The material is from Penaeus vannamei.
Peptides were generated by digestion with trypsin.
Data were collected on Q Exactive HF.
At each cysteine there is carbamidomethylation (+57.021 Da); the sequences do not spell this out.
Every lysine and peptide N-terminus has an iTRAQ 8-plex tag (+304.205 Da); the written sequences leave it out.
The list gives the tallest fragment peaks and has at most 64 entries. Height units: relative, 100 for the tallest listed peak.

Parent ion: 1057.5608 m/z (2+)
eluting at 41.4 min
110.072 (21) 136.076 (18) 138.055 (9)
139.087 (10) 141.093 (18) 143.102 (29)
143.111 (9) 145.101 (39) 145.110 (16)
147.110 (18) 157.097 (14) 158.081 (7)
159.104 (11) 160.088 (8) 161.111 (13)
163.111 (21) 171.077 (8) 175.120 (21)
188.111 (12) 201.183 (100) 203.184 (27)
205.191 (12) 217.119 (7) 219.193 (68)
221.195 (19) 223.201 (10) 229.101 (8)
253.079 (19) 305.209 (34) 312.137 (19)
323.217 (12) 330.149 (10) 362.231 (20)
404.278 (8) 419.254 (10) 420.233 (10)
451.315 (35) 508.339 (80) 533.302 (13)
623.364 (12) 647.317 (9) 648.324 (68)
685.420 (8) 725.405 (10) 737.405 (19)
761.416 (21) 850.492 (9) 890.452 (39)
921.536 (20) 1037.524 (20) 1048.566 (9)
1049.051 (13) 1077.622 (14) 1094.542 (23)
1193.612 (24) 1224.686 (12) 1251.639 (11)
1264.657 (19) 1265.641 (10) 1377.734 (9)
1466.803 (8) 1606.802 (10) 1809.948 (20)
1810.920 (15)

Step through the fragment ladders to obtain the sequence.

Converting the precursor at m/z 1057.5608 (2+) to neutral mass gives 2113.107 Da.

y ladder, starting at 19.018 for water plus a proton, read from the C-terminus:
y1 451.315: +432.297 = K(+304.21)
y2 508.339: +57.024 = G
y3 623.364: +115.025 = D
y4 737.405: +114.041 = N
y5 850.492: +113.087 = L/I
y6 921.536: +71.044 = A
y 1077.622: +156.086 = possibly R, or G + V (order not shown)
y 1224.686: +147.064 = F
y 1466.803: +242.117 = possibly E + L/I, or N + Q (order not shown)
Taking the last y ion from MH+ leaves 647.31 = a gap of unknown composition

Reading the b ions from the N-terminus, with a proton (1.007) as the start:
b1 362.231: +361.224 = G with the terminal +304.21
b2 419.254: +57.023 = G
b3 533.302: +114.048 = N
b4 648.324: +115.022 = D
b5 761.416: +113.092 = L/I
b6 890.452: +129.036 = E
b7 1037.524: +147.072 = F
b8 1094.542: +57.018 = G
b9 1193.612: +99.070 = V
b10 1264.657: +71.045 = A
b11 1377.734: +113.077 = L/I
b13 1606.802: +229.068 = possibly D + N (order not shown)
The gap from the last b ion to the whole peptide (MH+, less water) is 489.30, which corresponds to a gap of unknown composition

The spectrum is assigned to GGNDLEFGVAINDGK, calculated mass 2113.127 Da. The masses do not tell L from I, so that choice is not read from the ladders.

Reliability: 0.90
Ion assignments: 157.097 (internal GV) | 362.231 (b(1)) | 419.254 (b(2)) | 451.315 (y(1)) | 508.339 (y(2)) | 533.302 (b(3)) | 623.364 (y(3)) | 648.324 (b(4)) | 725.405 (y(11)-17^2+) | 737.405 (y(4)) | 761.416 (b(5)) | 850.492 (y(5)) | 890.452 (b(6)) | 921.536 (y(6)) | 1037.524 (b(7)) | 1048.566 (p-18^2+) | 1049.051 (p-17^2+) | 1077.622 (y(8)) | 1094.542 (b(8)) | 1193.612 (b(9)) | 1224.686 (y(9)) | 1264.657 (b(10)) | 1377.734 (b(11)) | 1466.803 (y(11)) | 1606.802 (b(13))